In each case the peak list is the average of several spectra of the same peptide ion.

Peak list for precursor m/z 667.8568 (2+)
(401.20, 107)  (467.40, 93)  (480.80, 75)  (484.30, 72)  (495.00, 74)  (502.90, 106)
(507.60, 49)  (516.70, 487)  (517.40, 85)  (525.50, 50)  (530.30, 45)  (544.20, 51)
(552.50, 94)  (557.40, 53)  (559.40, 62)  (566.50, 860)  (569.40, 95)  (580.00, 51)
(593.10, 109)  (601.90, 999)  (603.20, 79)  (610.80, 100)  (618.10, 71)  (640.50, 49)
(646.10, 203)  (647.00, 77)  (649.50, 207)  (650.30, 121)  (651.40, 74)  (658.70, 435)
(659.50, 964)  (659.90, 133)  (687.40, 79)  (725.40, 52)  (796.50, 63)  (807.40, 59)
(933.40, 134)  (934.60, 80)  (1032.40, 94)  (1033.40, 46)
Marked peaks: 525.50 -> y10²⁺, 401.20 -> b4, 725.40 -> b7 +KPV, 796.50 -> b8 +A, 933.40 -> b9 +H, 467.40 -> b9²⁺, 1032.40 -> b10 +V, 566.50 -> b11²⁺ +V, 601.90 -> b12²⁺ +A, 516.70 -> b10²⁺ or y10-H2O²⁺, 658.70 -> prec-H2O²⁺, 1033.40 -> b10 13C
Top candidate: TPSDKPVAHVVAN, firm, 99%
Mods: none
Monoisotopic mass: 1333.6990 Da
Share of listed intensity explained: 51%
Bond coverage: 8 of 12
Organism: Homo sapiens
Residues the ladder does not order: T1-S3, K5-V7

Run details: The material is from Homo sapiens. Fragmentation type: CID. Low-resolution MS/MS; allow 0.5 m/z on fragment masses.